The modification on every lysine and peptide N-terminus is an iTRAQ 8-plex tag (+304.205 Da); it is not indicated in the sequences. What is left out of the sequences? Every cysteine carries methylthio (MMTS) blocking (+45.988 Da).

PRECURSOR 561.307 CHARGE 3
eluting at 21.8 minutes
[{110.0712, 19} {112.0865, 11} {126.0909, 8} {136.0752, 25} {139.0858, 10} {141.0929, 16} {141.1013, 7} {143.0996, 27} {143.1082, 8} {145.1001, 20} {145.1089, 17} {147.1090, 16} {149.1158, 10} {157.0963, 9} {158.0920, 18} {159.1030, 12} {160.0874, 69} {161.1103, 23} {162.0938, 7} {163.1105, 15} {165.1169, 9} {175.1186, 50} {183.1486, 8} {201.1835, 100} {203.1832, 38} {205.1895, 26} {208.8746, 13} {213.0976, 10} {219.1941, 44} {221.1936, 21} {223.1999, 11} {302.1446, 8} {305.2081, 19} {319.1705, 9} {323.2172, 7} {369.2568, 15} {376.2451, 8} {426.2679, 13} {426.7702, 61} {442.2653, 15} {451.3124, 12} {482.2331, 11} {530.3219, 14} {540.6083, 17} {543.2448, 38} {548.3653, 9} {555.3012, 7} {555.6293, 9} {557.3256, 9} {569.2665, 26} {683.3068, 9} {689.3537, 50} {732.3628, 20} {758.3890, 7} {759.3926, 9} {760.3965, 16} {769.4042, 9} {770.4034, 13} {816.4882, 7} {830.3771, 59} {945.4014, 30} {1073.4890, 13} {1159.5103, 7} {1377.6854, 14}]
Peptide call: KDFNSYGSR
Certainty: 99%
Lower-ranked matches: none found
Formula: C60[13C]14H116N20[15N]2O22
Explained intensity: 36%
Bonds covered: 7 of 8
Precursor neutral mass: 1680.899 Da
Identified fragments: 112.0865 is Imm-R-NH3, 136.0752 is Imm-Y, 158.0920 is y1-NH3, 160.0874 is y3++, 175.1186 is y1, 302.1446 is y3-NH3, 305.2081 is whole tag, 319.1705 is y3, 369.2568 is b1++, 426.7702 is b2++, 482.2331 is y4, 555.3012 is precursor-H2O+++, 555.6293 is precursor-NH3+++, 557.3256 is b4++, 569.2665 is y5, 683.3068 is y6, 830.3771 is y7, 945.4014 is y8

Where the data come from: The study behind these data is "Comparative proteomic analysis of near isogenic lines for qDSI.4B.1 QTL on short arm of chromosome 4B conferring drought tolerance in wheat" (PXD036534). The sample was prepared from Triticum aestivum. The sample: strain: near-isogenic line pair qDSI.4B.1-8; material: flag leaf; time: 7 days after anthesis; fraction: 8. Proteolysis was carried out with trypsin. The mass spectrometer was Q Exactive HF.